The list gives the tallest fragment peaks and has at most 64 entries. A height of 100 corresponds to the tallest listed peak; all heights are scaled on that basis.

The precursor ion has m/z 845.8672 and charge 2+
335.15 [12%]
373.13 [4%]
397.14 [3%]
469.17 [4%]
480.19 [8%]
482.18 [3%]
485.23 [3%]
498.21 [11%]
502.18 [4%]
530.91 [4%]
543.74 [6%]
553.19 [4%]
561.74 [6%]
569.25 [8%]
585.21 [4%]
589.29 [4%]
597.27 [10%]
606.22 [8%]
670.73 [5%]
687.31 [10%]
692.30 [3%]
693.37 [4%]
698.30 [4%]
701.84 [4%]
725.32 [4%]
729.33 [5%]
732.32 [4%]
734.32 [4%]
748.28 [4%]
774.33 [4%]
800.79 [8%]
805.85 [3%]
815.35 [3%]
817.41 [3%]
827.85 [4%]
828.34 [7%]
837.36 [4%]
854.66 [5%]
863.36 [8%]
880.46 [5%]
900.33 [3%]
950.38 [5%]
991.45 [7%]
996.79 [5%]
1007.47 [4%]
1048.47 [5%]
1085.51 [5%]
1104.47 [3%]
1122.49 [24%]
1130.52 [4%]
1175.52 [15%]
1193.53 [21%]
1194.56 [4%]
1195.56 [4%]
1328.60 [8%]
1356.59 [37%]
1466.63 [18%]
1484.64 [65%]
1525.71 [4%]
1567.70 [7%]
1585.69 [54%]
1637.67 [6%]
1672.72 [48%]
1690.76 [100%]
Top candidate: SDSTSGAKESTAAYQTS
Reliability: 0.99
Mods: none | Formula: C67H107N19O32 | Precursor error: -7.7 ppm | Intensity explained: 54% | Bonds covered: 9 of 16 | Measured neutral mass: 1689.720 Da | Stretches of unproven order: S1-A7, T11-A12
Fragment annotation:
ion	m/z
b15+	1484.64
b16+	1585.69
b14+	1356.59
b12+	1122.49
b13+	1193.53
b15-H2O+	1466.63
b13-H2O+	1175.52
y3+	335.15
y4+	498.21
b13++	597.27
a14+	1328.60
b9+	863.36
y5+	569.25
b7+	606.22
y4-H2O+	480.19
y8+	828.34
b16-H2O+	1567.70
b12++	561.74
b10+	950.38
y10+	1085.51
p-NH3++	837.36
y12-H2O+	1195.56
b4-H2O+	373.13
b8+	734.32
b12-H2O+	1104.47
y14-H2O++	692.30

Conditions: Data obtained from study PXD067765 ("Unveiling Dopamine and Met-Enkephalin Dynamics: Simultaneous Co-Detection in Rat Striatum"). The biological source of the sample is Rattus norvegicus. Fast-scan cyclic voltammetry at carbon microelectrodes was used to co-detect dopamine and met-enkephalin release in rat striatal slices under electrical stimulation of varying parameters. Peptides released from slices were captured on C18 microbeads and analysed by mass spectrometry to validate the enkephalin signals. Enzyme: none (no digestion step). Measured on timsTOF Pro 2.